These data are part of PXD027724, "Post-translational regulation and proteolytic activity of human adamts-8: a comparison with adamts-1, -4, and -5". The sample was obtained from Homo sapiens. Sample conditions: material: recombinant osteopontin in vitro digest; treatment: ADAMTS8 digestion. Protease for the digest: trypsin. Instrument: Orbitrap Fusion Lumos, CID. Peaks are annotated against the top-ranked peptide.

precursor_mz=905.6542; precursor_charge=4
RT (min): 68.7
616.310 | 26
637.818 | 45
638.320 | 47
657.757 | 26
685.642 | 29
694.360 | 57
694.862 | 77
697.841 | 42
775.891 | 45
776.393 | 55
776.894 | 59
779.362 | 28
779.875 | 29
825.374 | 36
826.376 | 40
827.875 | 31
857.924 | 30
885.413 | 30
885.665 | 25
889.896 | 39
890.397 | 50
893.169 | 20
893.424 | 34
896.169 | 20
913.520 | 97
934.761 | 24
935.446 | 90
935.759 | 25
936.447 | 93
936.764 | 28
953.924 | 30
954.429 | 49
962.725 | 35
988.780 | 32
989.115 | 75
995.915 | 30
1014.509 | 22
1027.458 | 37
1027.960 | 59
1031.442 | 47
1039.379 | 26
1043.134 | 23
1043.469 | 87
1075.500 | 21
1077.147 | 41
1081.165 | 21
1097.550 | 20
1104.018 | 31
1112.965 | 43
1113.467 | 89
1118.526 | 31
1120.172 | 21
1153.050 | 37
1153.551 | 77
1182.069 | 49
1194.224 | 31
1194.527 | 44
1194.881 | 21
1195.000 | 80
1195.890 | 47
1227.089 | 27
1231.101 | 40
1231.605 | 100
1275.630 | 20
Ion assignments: y8+ 1039.379, y10++ 657.757, y16++ 995.915, y17++ 1031.442, y18++ 1112.965, b9+ 1118.526, b10+ 1231.605, b10++ 616.310, b11++ 697.841, b19++ 1153.050, y18++ M+1 1113.467, b19++ M+1 1153.551
Interpretation: HPYFYAPELLYYANKYN[Deamidated]GVFQEC[Carbamidomethyl]C[Carbamidomethyl]QAEDK at M+1
Confidence: 0.25
Competing matches: HPYFYAPELLYYAN[Deamidated]KYN[Deamidated]GVFQEC[Carbamidomethyl]C[Carbamidomethyl]QAEDK, probability 0.15; HPYFYAPELLYYAN[Deamidated]KYNGVFQEC[Carbamidomethyl]C[Carbamidomethyl]QAEDK at M+1, probability 0.05
A deamidated peptide is hard to tell from a heavier isotope of the unmodified one.
Precursor neutral mass: 3618.588 Da (M+1 peak)